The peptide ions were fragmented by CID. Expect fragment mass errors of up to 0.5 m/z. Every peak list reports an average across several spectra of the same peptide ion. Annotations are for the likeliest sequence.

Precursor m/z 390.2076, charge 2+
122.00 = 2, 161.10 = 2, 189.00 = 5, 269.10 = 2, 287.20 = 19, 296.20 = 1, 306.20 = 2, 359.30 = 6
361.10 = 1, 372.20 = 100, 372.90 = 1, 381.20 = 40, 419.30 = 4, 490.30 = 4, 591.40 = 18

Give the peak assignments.
y(2) +MR: 306.20
y(3) +L: 419.30
y(4) +A: 490.30
y(5) +T: 591.40
b(2) +TS: 189.00
y(5)-H2O(2+): 287.20
a(2): 161.10
parent-H2O(2+): 381.20

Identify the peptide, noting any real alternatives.
TSTALMR, probability 0.99

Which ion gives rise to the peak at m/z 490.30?
m/z 490.30 is labelled y(4), which refers to the last 4 residues (ALMR), charge 1+.

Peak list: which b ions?
b2.

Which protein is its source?
Vitellogenin-1 (VTG1, P87498), residues 1544 to 1550.

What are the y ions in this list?
y2, y3, y4 and y5.